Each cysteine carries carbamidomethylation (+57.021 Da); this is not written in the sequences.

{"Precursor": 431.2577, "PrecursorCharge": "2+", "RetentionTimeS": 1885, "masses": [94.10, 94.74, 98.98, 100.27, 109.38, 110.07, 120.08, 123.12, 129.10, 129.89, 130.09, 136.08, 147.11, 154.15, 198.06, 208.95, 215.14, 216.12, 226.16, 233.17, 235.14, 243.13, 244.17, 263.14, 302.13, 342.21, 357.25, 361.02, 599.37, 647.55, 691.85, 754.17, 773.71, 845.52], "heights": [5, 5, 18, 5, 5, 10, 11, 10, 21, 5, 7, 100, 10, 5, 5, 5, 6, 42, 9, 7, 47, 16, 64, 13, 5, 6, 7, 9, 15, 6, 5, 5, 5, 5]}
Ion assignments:
147.11	y1
244.17	y2
357.25	y3
599.37	y5
263.14	b2
129.10	y1-H2O
130.09	y1-NH3
226.16	y2-H2O
235.14	a2
215.14	internal IE-CO
243.13	internal IE
136.08	Imm-Y
Potential peptides: {"YVIEIPK": "90%"}
Modifications: none
Molecular formula: C42H68N8O11
Share of listed intensity explained: 63%
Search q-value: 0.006

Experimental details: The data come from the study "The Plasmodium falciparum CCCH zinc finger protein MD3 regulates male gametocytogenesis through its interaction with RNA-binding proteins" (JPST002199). The protease used was trypsin. MS/MS fragmentation: HCD.